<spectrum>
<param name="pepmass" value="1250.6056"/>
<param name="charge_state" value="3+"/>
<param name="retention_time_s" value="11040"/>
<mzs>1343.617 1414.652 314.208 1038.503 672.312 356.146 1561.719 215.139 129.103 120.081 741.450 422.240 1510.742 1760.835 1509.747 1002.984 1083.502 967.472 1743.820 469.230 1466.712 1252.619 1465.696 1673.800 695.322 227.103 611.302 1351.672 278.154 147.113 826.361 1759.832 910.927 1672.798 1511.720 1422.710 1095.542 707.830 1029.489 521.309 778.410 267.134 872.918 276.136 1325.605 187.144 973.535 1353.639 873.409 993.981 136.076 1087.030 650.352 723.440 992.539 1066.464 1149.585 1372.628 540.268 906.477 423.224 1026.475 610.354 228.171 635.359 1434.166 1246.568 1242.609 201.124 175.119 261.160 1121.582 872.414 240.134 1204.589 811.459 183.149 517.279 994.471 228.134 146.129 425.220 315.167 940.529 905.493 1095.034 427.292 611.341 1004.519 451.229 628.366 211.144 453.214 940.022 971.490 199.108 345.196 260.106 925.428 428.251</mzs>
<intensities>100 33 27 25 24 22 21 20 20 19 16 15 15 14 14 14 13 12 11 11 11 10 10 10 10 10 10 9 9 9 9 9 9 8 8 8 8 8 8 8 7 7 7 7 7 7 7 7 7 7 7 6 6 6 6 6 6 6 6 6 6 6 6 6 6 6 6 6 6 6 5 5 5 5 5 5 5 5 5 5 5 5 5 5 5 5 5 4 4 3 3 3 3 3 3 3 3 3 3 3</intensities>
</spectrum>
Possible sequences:
#1 M(ox)KIFVGNVDGADTTPEELAALFAPYGTVMSC(cam)AVMK, probability 99%
Modified residues: oxidation on M1 and carbamidomethylation on C31; Formula: C165H261N39O52S4; Calculated mass: 3748.7861 Da; Mass error: +2.4 ppm; Matched intensity: 57%; Cleavages seen: 19 of 34; Source protein: RNA-binding protein 14 (RBM14, Q96PK6); Measured neutral mass: 3748.795 Da
Explained peaks:
m/z 120.08: imm(F)
m/z 129.10: y1-H2O
m/z 136.08: imm(Y)
m/z 147.11: y1
m/z 199.11: TP internal
m/z 201.12: TV internal
m/z 227.10: PE internal
m/z 261.16: IF internal
m/z 276.14: b2
m/z 278.15: y2
m/z 356.15: PEE internal
m/z 469.23: PEEL internal
m/z 540.27: PEELA internal
m/z 611.30: PEELAA internal
m/z 635.36: b5
m/z 672.31: y12++
m/z 695.32: y6
m/z 707.83: y13++
m/z 826.36: y7
m/z 905.49: b8
m/z 910.93: b17++
m/z 925.43: y8
m/z 967.47: b18++
m/z 993.98: b19-H2O++
m/z 994.47: b19-NH3++
m/z 1002.98: b19++
m/z 1026.48: y9
m/z 1029.49: b20-H2O++
m/z 1038.50: b20++
m/z 1066.46: y10-NH3
m/z 1083.50: y10
m/z 1095.03: b21++
m/z 1095.54: b21++ iso1
m/z 1246.57: y11
m/z 1252.62: b24++
m/z 1325.61: y12-H2O
m/z 1343.62: y12
m/z 1414.65: y13
m/z 1465.70: b14
m/z 1466.71: b14 iso1
m/z 1561.72: y14
m/z 1672.80: y32-NH3++
m/z 1673.80: b16-H2O

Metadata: The analysed material came from Homo sapiens. Experimental condition: strain: K562; material: nuclear fraction; extract: total protein; method: nanoLC-MS/MS Q Exactive Plus, data-dependent. Protein cleavage by trypsin. Fragmented using HCD.